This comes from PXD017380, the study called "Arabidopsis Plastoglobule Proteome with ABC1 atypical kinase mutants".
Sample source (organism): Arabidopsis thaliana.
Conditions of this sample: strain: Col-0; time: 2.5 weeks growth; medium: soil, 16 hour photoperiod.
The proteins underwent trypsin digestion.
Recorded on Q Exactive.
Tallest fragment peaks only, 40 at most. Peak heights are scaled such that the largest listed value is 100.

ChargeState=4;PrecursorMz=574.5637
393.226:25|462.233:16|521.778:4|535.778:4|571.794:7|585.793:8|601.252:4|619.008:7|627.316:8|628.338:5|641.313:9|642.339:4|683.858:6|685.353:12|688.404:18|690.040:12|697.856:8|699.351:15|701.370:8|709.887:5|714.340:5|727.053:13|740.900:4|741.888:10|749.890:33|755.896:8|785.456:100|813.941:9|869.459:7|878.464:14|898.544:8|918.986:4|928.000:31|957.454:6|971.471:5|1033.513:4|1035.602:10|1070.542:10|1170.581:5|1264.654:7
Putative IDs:
1. VQNVVEKPHNDHLPLLEASR (prob. 99%)
Calculated monoisotopic mass: 2294.2131 Da | Precursor error: +5.5 ppm | Bond coverage: 12 of 19 | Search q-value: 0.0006 | Order not fixed by the main ion series: V1-Q2, N3-V4, N10-D11, E17-R20
Explained peaks: {"393.226": "y7 2+", "462.233": "y4", "601.252": "int(PHNDH)", "619.008": "y16 3+", "688.404": "y6", "690.040": "y18 3+", "699.351": "b12 2+", "701.370": "y12 2+", "714.340": "int(PHNDHL)", "740.900": "y13-H2O 2+", "749.890": "y13 2+", "755.896": "b13 2+", "785.456": "y7", "813.941": "y14 2+", "869.459": "y15-H2O 2+", "878.464": "y15 2+", "898.544": "y8", "918.986": "y16-H2O 2+", "928.000": "y16 2+", "1035.602": "y9", "1264.654": "y11"}